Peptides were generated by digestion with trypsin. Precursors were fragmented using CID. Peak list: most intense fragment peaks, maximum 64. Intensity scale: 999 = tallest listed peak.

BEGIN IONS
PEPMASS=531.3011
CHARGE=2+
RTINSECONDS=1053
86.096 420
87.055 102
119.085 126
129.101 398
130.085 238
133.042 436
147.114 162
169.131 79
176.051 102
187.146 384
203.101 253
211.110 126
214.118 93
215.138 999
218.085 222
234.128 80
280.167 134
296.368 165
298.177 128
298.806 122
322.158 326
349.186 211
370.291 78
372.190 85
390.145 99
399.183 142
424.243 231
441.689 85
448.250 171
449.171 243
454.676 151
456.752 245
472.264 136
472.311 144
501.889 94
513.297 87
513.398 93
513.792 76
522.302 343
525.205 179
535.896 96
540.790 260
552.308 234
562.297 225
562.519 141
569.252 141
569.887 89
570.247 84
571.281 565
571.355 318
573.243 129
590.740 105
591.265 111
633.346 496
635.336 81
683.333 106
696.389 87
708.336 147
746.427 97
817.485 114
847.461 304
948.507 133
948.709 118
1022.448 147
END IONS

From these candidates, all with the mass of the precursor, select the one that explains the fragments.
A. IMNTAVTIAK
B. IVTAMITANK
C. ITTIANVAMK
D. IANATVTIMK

Choose C, ITTIANVAMK.

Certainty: 99%
Explained peaks:
- 86.096: immonium L/I
- 87.055: immonium N
- 129.101: y1-H2O
- 130.085: y1-NH3
- 147.114: y1
- 187.146: a2
- 215.138: b2
- 298.177: b3-H2O
- 349.186: y3
- 424.243: y8 2+
- 448.250: y4
- 522.302: prec-H2O 2+
- 562.297: y5
- 633.346: y6
- 696.389: b7-NH3
- 746.427: y7
- 847.461: y8
- 948.507: y9